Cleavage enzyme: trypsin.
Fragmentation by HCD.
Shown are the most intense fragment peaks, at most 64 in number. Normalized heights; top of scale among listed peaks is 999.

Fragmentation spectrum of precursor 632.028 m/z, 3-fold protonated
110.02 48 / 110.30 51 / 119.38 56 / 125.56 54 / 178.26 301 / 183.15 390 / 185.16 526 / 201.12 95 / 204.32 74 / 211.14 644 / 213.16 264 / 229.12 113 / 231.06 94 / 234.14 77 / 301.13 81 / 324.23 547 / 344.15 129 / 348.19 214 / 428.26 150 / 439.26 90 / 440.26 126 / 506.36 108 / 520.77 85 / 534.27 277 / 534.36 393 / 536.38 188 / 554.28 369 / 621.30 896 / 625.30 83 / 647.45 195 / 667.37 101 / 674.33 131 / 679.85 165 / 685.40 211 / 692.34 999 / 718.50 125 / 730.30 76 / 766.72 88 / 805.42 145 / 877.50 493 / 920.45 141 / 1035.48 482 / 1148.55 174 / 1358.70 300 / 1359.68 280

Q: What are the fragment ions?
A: 234.14 = y2 +SK | 348.19 = y3 +N | 534.27 = y4 +W | 621.30 = y5 +S | 692.34 = y6 +A | 805.42 = y7 +L | 920.45 = y8 +D | 1035.48 = y9 +D | 1148.55 = y10 +I | 1358.70 = y12 +PL | 679.85 = y12^2 | 213.16 = b2 +VL | 536.38 = b5 +PIL | 674.33 = y6-H2O | 185.16 = a2 | 183.15 = internal LP-CO | 201.12 = internal ID-CO | 211.14 = internal LP | 229.12 = internal ID | 231.06 = internal DD | 324.23 = internal LPI | 344.15 = internal IDD | 439.26 = internal PLID | 534.36 = internal PILPL | 554.28 = internal PLIDD | 647.45 = internal PILPLI

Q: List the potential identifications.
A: VLPILPLIDDLASWNSK
Confidence in the match: very strong, 99%